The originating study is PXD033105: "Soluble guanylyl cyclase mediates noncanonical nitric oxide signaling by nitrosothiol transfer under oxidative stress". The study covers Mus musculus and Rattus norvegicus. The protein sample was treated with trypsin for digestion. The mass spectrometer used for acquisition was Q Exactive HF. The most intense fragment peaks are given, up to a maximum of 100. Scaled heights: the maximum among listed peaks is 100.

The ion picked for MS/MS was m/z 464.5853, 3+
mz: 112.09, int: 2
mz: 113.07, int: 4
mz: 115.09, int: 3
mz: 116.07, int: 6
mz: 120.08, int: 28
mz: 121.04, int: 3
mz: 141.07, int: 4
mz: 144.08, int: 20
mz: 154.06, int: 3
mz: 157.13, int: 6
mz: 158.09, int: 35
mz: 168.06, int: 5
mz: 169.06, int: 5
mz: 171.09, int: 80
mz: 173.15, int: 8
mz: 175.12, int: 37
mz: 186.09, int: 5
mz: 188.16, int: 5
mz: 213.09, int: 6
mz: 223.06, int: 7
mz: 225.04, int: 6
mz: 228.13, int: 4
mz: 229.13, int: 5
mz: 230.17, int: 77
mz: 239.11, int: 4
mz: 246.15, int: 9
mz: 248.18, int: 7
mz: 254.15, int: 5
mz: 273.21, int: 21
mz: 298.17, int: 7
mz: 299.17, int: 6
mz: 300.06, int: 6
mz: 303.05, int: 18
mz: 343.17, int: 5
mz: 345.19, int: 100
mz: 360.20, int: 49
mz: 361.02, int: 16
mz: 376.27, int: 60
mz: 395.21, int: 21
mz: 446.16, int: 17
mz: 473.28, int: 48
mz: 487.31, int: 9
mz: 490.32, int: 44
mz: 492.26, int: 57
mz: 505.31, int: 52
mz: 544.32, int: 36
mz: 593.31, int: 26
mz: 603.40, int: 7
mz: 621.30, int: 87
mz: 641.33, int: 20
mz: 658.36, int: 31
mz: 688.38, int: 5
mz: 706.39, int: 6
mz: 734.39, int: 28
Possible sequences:
  [TMT6plex]-DFELNALNAR	confident, 99%
Monoisotopic mass: 1390.7408 Da; Precursor mass error: -4.8 ppm; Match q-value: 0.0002; Order taken from the database: none
Interpreted peaks: {"b1": 345.19, "b3": 621.30, "intact tag": 230.17, "b2": 492.26, "y3": 360.20, "y4": 473.28, "y1": 175.12, "y5": 544.32, "y1-17": 158.09, "y6": 658.36, "imm F": 120.08, "b4": 734.39, "a3": 593.31, "y6-17": 641.33, "y2": 246.15, "internal LNA": 299.17, "a4": 706.39, "internal NA": 186.09, "y3-17": 343.17, "y2-17": 229.13, "internal LN": 228.13, "imm R-17": 112.09}